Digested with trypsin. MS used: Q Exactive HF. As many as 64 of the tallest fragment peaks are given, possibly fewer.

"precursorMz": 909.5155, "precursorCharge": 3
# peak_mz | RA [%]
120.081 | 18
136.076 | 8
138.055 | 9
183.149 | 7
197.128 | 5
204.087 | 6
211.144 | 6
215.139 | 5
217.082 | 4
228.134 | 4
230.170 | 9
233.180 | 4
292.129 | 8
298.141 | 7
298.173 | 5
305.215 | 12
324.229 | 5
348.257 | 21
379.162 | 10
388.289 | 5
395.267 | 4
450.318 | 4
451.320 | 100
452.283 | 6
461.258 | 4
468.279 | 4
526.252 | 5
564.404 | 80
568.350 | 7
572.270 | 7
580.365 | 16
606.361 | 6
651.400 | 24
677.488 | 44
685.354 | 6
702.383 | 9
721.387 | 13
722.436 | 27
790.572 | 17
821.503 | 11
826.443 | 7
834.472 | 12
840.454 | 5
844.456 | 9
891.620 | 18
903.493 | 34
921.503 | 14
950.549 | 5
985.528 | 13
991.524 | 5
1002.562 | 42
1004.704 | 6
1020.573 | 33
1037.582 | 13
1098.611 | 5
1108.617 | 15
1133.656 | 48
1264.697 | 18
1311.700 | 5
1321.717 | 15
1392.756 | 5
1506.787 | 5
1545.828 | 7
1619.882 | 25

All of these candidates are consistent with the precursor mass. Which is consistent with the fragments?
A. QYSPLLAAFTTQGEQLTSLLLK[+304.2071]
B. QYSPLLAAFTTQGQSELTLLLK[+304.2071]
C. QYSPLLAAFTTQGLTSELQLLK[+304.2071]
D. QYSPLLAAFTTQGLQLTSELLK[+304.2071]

B, sequence QYSPLLAAFTTQGQSELTLLLK[+304.2071]. How many b and y ions match? 9 for A, 11 for B, 8 for C and 8 for D.

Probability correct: 99%
Peak annotations: 451.32 y1, 564.40 y2, 677.49 y3, 790.57 y4, 891.62 y5, 1004.70 y6, 292.13 b2, 379.16 b3, 702.38 b6, 844.46 b8, 991.52 b9, 572.27 b5-17, 685.35 b6-17, 826.44 b8-18, 183.15 int PL-28, 197.13 int LT-18, 211.14 int PL, 215.14 int LT, 217.08 int SE, 324.23 int PLL, 395.27 int PLLA, 120.08 immonium F, 136.08 immonium Y, 305.22 cleaved tag